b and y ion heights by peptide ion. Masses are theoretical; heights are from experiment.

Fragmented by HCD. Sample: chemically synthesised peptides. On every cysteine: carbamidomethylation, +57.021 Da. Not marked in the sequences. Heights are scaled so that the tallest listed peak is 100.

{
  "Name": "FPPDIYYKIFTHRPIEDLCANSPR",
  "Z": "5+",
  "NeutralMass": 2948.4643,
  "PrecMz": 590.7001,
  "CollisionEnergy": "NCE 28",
  "msms": [[1067.044,10,"b17²⁺"],[749.393,33,"b18³⁺"],[711.698,47,"b17³⁺"],[704.314,33,"y6"],[685.358,7,"y17³⁺"],[544.284,100,"y5"],[473.247,87,"y4"],[359.204,38,"y3"],[352.661,8,"y6²⁺"],[272.172,30,"y2"],[245.128,49,"b2"],[175.119,12,"y1"]]
}

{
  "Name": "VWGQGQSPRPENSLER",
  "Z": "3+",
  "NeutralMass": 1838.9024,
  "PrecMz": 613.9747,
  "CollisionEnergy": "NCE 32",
  "msms": [[870.924,15,"y15²⁺"],[844.416,2,"y7"],[777.885,100,"y14²⁺"],[768.881,2,"b14²⁺"],[749.374,7,"y13²⁺"],[747.363,1,"y6"],[712.339,1,"b13²⁺"],[685.345,14,"y12²⁺"],[656.834,1,"y11²⁺"],[618.321,1,"y5"],[592.805,4,"y10²⁺"],[549.289,4,"y9²⁺"],[504.278,1,"y4"],[471.235,1,"b4"],[422.712,1,"y7²⁺"],[343.176,1,"b3"],[304.162,1,"y2"],[286.155,7,"b2"],[175.119,4,"y1"]]
}

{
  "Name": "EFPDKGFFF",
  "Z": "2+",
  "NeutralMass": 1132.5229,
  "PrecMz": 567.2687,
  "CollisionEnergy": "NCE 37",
  "msms": [[857.419,43,"y7"],[760.366,18,"y6"],[674.314,6,"b6"],[645.340,23,"y5"],[429.213,21,"y7²⁺"],[323.173,9,"y5²⁺"],[313.155,27,"y2"],[277.118,18,"b2"],[166.086,100,"y1"]]
}

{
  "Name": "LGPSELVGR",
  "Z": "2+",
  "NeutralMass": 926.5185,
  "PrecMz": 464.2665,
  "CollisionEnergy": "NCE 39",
  "msms": [[814.442,42,"y8"],[757.420,18,"y7"],[660.367,100,"y6"],[573.336,38,"y5"],[444.293,42,"y4"],[379.214,22,"y7²⁺"],[331.209,25,"y3"],[268.166,3,"b3"],[232.140,15,"y2"],[175.119,41,"y1"],[171.113,15,"b2"]]
}

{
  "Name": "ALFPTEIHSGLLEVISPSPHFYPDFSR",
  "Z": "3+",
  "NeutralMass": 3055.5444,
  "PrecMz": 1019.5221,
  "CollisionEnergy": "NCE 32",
  "msms": [[1890.938,3,"y16"],[1777.854,8,"y15"],[1707.932,4,"b16"],[1648.812,11,"y14"],[1620.900,9,"b15"],[1549.743,30,"y13"],[1507.816,16,"b14"],[1436.659,72,"y12"],[1408.747,22,"b13"],[1363.185,32,"y24²⁺"],[1349.627,100,"y11"],[1324.673,6,"b24²⁺"],[1314.658,7,"y23²⁺"],[1279.704,7,"b12"],[1264.134,4,"y22²⁺"],[1252.575,20,"y10"],[1218.634,3,"b22²⁺"],[1199.613,11,"y21²⁺"],[1165.542,48,"y9"],[1143.071,43,"y20²⁺"],[1137.102,2,"b21²⁺"],[1074.542,22,"y19²⁺"],[1068.490,21,"y8"],[1063.568,3,"b20²⁺"],[1053.536,6,"b10"],[1031.026,13,"y18²⁺"],[1002.515,2,"y17²⁺"],[996.515,10,"b9"],[945.973,7,"y16²⁺"],[931.431,64,"y7"],[909.483,88,"b8"],[889.431,8,"y15²⁺"],[824.910,13,"y14²⁺"],[784.362,61,"y6"],[775.375,10,"y13²⁺"],[772.424,9,"b7"],[754.411,8,"b14²⁺"],[718.833,48,"y12²⁺"],[704.877,11,"b13²⁺"],[675.317,54,"y11²⁺"],[659.340,14,"b6"],[626.791,8,"y10²⁺"],[621.299,72,"y5"],[583.275,76,"y9²⁺"],[534.749,27,"y8²⁺"],[524.246,6,"y4"],[429.250,4,"b4"],[409.219,84,"y3"],[332.197,22,"b3"],[262.151,7,"y2"],[185.128,67,"b2"],[175.119,19,"y1"]]
}